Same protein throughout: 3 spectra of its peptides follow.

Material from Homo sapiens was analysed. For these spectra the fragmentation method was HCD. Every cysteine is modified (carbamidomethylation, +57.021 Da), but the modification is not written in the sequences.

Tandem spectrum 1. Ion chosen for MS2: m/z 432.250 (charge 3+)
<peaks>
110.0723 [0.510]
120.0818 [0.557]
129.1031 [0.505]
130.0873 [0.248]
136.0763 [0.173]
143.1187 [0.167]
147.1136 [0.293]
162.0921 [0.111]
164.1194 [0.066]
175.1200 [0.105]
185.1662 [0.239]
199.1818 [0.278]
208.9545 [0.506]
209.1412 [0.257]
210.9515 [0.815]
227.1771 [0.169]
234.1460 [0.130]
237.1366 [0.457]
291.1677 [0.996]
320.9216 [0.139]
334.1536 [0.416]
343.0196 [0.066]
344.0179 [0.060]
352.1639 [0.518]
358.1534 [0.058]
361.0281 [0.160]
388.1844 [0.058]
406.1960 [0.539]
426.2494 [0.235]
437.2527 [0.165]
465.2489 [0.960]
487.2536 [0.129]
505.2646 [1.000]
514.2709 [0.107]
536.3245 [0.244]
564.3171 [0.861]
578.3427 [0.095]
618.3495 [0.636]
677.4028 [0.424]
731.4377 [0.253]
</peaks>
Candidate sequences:
* HVDLVLLVDGSK 0.90
Labelled peaks: 110.0723 imm(H) | 129.1031 y1-H2O | 130.0873 y1-NH3 | 147.1136 y1 | 199.1818 int LL-CO | 209.1412 a2 | 227.1771 int LL | 234.1460 y2 | 237.1366 b2 | 291.1677 y3 | 334.1536 b3-H2O | 352.1639 b3 | 388.1844 y4-H2O | 406.1960 y4 | 426.2494 precursor-H2O+++ | 437.2527 a4 | 465.2489 b4 | 487.2536 y5-H2O | 505.2646 y5 | 536.3245 a5 | 564.3171 b5 | 618.3495 y6 | 677.4028 b6 | 731.4377 y7

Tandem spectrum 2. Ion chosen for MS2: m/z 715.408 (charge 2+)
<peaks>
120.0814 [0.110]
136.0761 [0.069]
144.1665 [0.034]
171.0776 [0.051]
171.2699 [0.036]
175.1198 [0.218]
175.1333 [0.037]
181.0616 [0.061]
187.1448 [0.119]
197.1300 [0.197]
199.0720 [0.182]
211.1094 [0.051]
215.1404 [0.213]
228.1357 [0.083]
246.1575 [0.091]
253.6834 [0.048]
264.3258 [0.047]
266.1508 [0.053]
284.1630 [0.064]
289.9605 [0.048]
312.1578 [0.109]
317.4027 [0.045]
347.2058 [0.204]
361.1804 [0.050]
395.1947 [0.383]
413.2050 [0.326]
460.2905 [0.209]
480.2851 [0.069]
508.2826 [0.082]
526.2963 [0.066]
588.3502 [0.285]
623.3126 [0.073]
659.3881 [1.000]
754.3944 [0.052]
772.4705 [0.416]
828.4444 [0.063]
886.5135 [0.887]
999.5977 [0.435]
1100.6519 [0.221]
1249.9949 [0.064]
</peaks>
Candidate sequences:
* ESLTLNLAQLTAR 0.99
Labelled peaks: 175.1198 y1 | 187.1448 int LT-CO | 197.1300 int LT-H2O | 199.0720 b2-H2O | 215.1404 int LT | 228.1357 int LN | 246.1575 y2 | 312.1578 b3-H2O | 347.2058 y3 | 413.2050 b4-H2O | 460.2905 y4 | 588.3502 y5 | 659.3881 y6 | 772.4705 y7 | 886.5135 y8 | 999.5977 y9 | 1100.6519 y10

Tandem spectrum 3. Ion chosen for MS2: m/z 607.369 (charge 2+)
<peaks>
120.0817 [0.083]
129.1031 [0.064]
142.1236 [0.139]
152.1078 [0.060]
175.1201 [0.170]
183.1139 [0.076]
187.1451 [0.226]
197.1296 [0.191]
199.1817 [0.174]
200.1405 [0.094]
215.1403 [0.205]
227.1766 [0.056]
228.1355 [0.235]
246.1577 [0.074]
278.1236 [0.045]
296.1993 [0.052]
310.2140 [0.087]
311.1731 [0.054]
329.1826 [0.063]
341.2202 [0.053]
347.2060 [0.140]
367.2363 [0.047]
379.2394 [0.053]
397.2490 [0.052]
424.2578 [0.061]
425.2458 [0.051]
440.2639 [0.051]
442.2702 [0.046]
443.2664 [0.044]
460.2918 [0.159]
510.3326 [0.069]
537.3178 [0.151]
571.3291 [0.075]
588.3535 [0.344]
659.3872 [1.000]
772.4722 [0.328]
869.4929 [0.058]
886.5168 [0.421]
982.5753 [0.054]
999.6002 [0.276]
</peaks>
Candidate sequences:
* LTLNLAQLTAR 0.99
Labelled peaks: 175.1201 y1 | 187.1451 a2 | 197.1296 b2-H2O | 200.1405 int LN-CO | 215.1403 b2 | 228.1355 int LN | 246.1577 y2 | 310.2140 b3-H2O | 311.1731 int TLN-H2O | 329.1826 int TLN | 341.2202 int LNL | 347.2060 y3 | 424.2578 b4-H2O | 425.2458 b4-NH3 | 442.2702 b4 | 443.2664 y4-NH3 | 460.2918 y4 | 571.3291 y5-NH3 | 588.3535 y5 | 659.3872 y6 | 772.4722 y7 | 869.4929 y8-NH3 | 886.5168 y8 | 982.5753 y9-NH3 | 999.6002 y9

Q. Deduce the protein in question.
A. Matrilin-4 (MATN4, O95460).

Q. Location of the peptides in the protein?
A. HVDLVLLVDGSK (384-395), ESLTLNLAQLTAR (598-610), LTLNLAQLTAR (600-610).

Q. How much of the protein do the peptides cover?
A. The covered part amounts to 25 of 622 residues (4%).